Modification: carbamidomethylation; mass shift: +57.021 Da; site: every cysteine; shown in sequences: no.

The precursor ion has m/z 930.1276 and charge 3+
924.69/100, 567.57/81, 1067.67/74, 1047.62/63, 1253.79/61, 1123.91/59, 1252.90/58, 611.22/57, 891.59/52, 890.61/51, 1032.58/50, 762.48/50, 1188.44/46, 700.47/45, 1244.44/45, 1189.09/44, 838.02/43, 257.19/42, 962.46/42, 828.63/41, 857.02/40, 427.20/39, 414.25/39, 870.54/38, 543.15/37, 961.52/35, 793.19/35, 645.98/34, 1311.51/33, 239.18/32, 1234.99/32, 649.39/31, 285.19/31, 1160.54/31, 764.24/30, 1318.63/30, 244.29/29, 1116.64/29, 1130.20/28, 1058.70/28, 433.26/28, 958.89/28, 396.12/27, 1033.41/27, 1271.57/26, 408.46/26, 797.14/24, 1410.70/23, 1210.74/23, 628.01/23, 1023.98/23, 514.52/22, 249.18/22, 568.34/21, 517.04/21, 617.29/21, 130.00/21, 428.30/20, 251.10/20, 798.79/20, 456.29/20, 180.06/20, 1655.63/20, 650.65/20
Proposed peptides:
#1 (+42.01)-ELEEISERLEEAGGATAAQIEMNKK - probable
Modifications: acetylation on the N-terminus; Calculated mass: 2787.3597 Da; Mass error: +0.5 ppm; Matched intensity: 40%; Order not shown by the fragments: E1-L2, I5-S6, R8-E11, E21-K25
Assignments: 649.39 is y5, 762.48 is y6, 890.61 is y7, 961.52 is y8, 1032.58 is y9, 517.04 is y9++, 567.57 is y10++, 1318.63 is y13, 958.89 is y18++, 1023.98 is y19++, 1123.91 is y21++, 1188.44 is y22++, 1252.90 is y23++, 285.19 is b2, 414.25 is b3, 543.15 is b4, 700.47 is b11++, 764.24 is b13++, 793.19 is b14++, 828.63 is b15++, 1116.64 is y10-NH3, 257.19 is a2, 1033.41 is y9 isotope

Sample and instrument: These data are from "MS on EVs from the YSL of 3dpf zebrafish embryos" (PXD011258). The specimen is from Danio rerio. Conditions of this sample: material: extracellular vesicles. For digestion, trypsin was used. Instrument and fragmentation method: LTQ Orbitrap, HCD. Fragment masses are of low resolution, good to about 0.5 m/z.